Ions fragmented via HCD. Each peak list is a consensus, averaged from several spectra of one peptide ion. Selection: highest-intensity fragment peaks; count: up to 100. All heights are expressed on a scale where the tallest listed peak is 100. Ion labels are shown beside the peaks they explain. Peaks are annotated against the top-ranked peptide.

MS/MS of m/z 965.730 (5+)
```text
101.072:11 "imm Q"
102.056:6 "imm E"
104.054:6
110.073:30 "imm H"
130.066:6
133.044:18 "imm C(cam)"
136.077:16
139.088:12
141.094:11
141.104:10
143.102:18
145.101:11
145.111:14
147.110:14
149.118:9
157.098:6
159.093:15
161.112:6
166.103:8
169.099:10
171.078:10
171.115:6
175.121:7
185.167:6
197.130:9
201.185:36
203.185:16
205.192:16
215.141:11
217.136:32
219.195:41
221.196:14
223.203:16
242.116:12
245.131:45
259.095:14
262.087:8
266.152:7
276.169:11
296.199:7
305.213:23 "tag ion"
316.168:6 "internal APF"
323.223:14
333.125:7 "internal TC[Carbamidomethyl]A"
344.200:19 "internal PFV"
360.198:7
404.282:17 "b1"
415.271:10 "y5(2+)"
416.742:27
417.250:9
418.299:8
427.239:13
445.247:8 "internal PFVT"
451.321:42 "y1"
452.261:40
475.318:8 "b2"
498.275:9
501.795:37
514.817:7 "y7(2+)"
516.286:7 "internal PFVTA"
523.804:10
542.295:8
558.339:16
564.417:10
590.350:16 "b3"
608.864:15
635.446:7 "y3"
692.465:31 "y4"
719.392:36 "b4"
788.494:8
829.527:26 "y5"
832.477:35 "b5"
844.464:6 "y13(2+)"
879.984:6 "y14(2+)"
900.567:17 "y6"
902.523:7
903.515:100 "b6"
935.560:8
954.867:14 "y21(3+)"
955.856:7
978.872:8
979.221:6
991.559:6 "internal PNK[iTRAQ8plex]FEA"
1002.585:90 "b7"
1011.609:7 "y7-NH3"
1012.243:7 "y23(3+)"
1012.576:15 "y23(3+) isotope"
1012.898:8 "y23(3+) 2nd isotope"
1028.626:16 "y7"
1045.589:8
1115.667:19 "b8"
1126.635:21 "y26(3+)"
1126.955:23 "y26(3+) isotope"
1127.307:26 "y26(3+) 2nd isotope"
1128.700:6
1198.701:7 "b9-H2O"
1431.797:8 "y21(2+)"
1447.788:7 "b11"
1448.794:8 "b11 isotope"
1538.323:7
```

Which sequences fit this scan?
[iTRAQ8plex]-VADELAVITC[Carbamidomethyl]APFVTAPNK[iTRAQ8plex]FEALATC[Carbamidomethyl]DALVQAHGALK[iTRAQ8plex], confident, 99%

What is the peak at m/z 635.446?
The annotation at m/z 635.446 is y3, which stands for the last 3 residues (ALK), charge 1+.